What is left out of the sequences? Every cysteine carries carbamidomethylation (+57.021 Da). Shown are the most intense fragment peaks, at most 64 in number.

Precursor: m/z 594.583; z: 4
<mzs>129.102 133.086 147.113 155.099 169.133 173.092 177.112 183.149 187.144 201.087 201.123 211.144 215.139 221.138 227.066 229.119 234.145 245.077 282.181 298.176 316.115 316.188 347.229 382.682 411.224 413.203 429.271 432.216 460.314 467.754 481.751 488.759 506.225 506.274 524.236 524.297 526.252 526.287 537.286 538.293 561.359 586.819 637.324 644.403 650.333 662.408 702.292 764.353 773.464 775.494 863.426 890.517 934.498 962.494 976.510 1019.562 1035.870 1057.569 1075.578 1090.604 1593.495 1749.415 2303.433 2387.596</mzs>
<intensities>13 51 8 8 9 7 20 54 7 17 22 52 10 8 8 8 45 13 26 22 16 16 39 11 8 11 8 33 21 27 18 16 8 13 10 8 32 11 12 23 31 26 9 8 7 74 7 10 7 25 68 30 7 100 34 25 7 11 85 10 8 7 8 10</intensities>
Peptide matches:
1. VPTAHLEDVLPLAEDITTILSK - confident, 99%
PTMs: none
Monoisotopic mass: 2374.2995 Da
Intensity explained: 78%
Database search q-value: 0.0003
Annotation: 129.102 [y1-H2O] | 147.113 [y1] | 169.133 [a2] | 173.092 [int TA] | 183.149 [int LP-CO] | 187.144 [int IT-CO] | 201.087 [int AE] | 201.123 [int LS] | 211.144 [int LP] | 215.139 [int IT] | 227.066 [int ED-H2O] | 229.119 [int DI] | 234.145 [y2] | 245.077 [int ED] | 282.181 [int PLA] | 298.176 [b3] | 316.115 [int AED] | 316.188 [int ITT] | 347.229 [y3] | 411.224 [int PLAE] | 429.271 [int ITTI] | 432.216 [b8^2] | 460.314 [y4] | 481.751 [b9^2] | 506.274 [b5] | 526.252 [int PLAED] | 537.286 [y10-NH3^2] | 538.293 [b10^2] | 561.359 [y5] | 586.819 [b11^2] | 644.403 [y6-H2O] | 662.408 [y6] | 775.494 [y7] | 863.426 [b8] | 890.517 [y8] | 934.498 [a9] | 962.494 [b9] | 1019.562 [y9] | 1057.569 [b10-H2O] | 1075.578 [b10] | 1090.604 [y10]

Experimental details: The sample was sourced from Homo sapiens. Recorded for this sample: strain: TC-71; material: extracellular vesicles from cell culture medium; health: Ewing sarcoma; medium: IMDM with 10% vesicle-depleted fetal bovine serum; time: 24 h conditioning; extract: RIPA lysate, tryptic digest. Peptides were generated by digestion with trypsin. The mass spectrometer was Q Exactive.